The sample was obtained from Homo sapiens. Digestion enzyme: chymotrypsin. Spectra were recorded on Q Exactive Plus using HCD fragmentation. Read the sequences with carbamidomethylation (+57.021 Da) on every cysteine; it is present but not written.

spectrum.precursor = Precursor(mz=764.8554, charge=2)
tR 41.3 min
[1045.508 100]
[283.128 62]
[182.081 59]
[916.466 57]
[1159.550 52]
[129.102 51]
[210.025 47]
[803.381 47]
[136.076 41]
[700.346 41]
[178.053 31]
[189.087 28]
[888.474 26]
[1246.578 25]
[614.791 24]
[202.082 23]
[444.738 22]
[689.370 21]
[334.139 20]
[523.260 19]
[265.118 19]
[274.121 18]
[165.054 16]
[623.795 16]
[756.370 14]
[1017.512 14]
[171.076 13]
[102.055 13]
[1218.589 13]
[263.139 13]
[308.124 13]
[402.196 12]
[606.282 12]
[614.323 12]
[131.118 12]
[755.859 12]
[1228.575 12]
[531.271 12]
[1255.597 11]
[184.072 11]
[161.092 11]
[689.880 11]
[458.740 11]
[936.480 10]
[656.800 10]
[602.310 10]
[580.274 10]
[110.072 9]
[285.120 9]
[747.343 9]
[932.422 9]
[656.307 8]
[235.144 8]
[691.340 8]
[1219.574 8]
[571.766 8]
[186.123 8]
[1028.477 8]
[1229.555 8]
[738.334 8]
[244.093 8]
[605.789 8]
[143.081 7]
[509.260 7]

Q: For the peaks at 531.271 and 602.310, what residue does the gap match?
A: A residue mass of 71.037, that of alanine (A), matches the observed gap of 71.039.

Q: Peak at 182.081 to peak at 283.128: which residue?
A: Subtraction gives 101.047, which matches the residue mass of threonine (T) (101.048).

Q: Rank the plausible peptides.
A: {"LCTRASNLENSTY": "99%"}

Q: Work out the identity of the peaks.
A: 102.055 (imm. E); 136.076 (imm. Y); 161.092 (internal ST-CO); 171.076 (internal ST-H2O); 182.081 (y1); 184.072 (internal SN-H2O); 189.087 (internal ST); 202.082 (internal SN); 244.093 (internal EN); 265.118 (y2-H2O); 274.121 (b2); 283.128 (y2); 402.196 (b7 2+); 458.740 (b8 2+); 523.260 (b9 2+); 531.271 (b4); 571.766 (b10-NH3 2+); 580.274 (b10 2+); 602.310 (b5); 614.791 (b11-H2O 2+); 623.795 (b11 2+); 803.381 (b7); 888.474 (a8); 916.466 (b8); 1017.512 (a9); 1028.477 (b9-NH3); 1045.508 (b9); 1159.550 (b10); 1218.589 (a11); 1228.575 (b11-H2O); 1229.555 (b11-NH3); 1246.578 (b11); 1255.597 (y11)

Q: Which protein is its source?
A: Coatomer subunit alpha (COPA, P53621), residues 379 to 391.

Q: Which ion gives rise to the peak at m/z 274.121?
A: For m/z 274.121, the assignment is b2: the first 2 residues (LC), charge 1+.